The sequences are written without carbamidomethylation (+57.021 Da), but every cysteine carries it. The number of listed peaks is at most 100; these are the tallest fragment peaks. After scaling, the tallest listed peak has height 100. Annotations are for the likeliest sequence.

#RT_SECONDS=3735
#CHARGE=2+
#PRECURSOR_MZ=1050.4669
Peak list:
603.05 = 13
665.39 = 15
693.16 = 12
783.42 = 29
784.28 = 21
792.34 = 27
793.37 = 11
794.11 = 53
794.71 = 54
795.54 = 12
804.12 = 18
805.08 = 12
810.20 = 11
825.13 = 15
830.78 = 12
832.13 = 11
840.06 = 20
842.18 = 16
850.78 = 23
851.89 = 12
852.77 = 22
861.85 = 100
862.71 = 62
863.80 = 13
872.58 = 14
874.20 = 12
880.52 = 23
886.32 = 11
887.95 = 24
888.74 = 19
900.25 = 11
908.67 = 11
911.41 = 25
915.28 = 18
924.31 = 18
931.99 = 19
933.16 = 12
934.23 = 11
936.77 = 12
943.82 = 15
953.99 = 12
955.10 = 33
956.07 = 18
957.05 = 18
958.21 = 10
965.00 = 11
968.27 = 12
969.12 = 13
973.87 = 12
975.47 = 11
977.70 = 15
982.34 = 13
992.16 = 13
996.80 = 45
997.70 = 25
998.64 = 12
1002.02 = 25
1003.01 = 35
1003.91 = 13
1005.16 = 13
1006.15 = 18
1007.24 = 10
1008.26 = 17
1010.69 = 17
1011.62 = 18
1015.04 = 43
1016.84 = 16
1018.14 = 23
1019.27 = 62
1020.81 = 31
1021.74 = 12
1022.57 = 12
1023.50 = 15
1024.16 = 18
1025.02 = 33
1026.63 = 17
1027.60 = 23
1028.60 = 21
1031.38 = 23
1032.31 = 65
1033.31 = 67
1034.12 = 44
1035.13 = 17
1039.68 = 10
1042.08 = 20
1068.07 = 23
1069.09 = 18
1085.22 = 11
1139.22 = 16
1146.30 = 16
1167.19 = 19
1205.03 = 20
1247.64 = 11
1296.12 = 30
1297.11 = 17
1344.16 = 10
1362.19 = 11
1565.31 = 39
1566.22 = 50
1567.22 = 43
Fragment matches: 693.16 y(6), 840.06 y(7), 955.10 y(8), 1068.07 y(9), 1167.19 y(10), 1296.12 y(11), 861.85 y(15)++, 804.12 b(7), 1032.31 b(9), 915.28 b(8)-H2O, 805.08 b(7) M+1, 956.07 y(8) M+1, 1069.09 y(9) M+1, 1297.11 y(11) M+1
Peptide candidates:
1. YDVPTDIEVLDM[+15.9949]CDTAAR (99%)
PTMs: oxidation on M12; Theoretical neutral mass: 2098.9187 Da; Precursor mass error: +0.2 ppm; Matched intensity: 18%; Cleavages seen: 7 of 17; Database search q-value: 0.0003; Precursor neutral mass: 2098.919 Da; Stretches of unproven order: Y1-V3, P4-I7, C13-R18

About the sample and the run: The digesting enzyme was trypsin. Fragmentation mode: CID. The fragment scans are low resolution (about ±0.5 m/z).